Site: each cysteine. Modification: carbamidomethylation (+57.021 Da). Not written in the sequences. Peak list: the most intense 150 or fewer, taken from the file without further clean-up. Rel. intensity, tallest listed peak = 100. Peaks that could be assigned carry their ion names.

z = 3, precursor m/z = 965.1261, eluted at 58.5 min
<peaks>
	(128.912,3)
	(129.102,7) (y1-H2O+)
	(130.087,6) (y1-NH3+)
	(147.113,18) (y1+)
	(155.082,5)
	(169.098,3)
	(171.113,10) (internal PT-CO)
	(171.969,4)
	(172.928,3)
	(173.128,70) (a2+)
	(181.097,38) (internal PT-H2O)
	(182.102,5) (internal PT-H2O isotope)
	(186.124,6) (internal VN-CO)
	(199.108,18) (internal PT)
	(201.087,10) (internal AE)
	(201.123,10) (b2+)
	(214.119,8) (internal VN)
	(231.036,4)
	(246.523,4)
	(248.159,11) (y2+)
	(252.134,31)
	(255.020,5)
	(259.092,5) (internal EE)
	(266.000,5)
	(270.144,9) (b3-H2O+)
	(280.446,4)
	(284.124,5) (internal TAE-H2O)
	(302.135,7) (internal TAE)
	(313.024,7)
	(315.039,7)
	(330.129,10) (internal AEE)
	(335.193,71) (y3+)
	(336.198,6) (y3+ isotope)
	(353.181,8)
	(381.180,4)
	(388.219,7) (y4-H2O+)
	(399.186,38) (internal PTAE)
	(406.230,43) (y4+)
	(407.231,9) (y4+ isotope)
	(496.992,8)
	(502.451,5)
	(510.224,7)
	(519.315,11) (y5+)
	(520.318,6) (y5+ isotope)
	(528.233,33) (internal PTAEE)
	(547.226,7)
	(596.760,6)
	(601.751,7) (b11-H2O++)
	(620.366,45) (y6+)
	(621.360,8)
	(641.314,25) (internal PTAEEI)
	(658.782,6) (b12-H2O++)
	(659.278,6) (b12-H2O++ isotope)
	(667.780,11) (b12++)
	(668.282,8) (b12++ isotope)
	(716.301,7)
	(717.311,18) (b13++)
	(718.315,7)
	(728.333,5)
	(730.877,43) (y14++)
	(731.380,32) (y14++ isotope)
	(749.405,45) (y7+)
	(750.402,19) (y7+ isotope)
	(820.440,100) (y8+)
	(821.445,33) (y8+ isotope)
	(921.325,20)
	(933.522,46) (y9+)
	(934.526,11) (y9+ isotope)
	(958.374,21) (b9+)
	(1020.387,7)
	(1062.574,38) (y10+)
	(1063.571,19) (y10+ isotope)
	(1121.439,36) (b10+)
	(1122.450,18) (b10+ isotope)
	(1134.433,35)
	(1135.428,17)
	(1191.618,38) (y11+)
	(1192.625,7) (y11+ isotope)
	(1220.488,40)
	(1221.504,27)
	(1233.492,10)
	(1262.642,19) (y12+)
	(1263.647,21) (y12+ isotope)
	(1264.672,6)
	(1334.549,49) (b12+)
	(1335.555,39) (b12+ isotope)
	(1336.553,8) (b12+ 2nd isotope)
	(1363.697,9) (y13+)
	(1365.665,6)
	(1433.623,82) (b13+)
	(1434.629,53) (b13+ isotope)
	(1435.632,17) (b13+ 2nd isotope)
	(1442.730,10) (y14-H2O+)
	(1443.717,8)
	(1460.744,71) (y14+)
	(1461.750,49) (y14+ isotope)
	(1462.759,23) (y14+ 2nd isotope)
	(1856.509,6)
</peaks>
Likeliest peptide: SISSEDSHDYVNVPTAEEIAETLASTK [99%]
Modified residues: none | Chemical formula: C122H193N31O50 | Monoisotopic mass: 2892.3513 Da | Precursor mass error: +1.8 ppm | Intensity explained: 82% | Source protein: Lymphocyte transmembrane adapter 1 (LAX1, Q8IWV1) | Position in protein: 184-210 | Precursor neutral mass: 2892.356 Da | Order not fixed by the main ion series: S1-I2, S3-D9, V11-N12

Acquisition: This one is from Homo sapiens. The fragments were produced by HCD.